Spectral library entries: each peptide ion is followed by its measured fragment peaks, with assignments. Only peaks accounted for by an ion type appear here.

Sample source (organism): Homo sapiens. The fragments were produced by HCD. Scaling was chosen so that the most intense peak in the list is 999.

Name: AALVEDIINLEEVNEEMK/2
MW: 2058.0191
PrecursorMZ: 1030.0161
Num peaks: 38
129.10 105 y1-H2O
130.09 51 y1-NH3
143.08 55 b2
147.11 135 y1
185.16 131 int LV-CO
213.16 60 int LV
215.14 128 int LE-CO
228.13 62 int IN
229.12 50 int VE
243.13 62 int LE
256.17 999 b3
278.15 137 y2
327.24 205 a4
344.14 223 int VED
355.23 327 b4
389.18 122 y3-H2O
407.19 107 y3
457.23 179 int LVED
471.24 62 int EDII
484.28 225 b5
486.22 60 int NLEE
536.24 106 y4
581.29 199 b6-H2O
599.30 515 b6
650.28 533 y5
712.39 388 b7
749.36 280 y6
878.39 286 y7
939.52 44 b9
1007.43 583 y8
1052.59 147 b10
1120.52 323 y9
1217.54 59 y10-NH3
1218.54 60 y10-NH3 isotope
1234.56 957 y10
1347.64 722 y11
1460.73 172 y12
1575.76 235 y13
Conf.: 99%

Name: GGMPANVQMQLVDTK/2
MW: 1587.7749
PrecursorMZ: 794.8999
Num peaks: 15
129.10 389 y1-H2O
147.11 135 y1
248.16 602 y2
283.14 611 int PAN
363.19 607 y3
382.21 165 int PANV
511.20 193 b6-NH3
663.85 176 y12-NH3++
672.36 999 y12++
834.45 518 y7
945.47 366 y8-NH3
962.50 675 y8
1061.58 489 y9
1175.61 378 y10
1343.71 441 y12
Conf.: 99%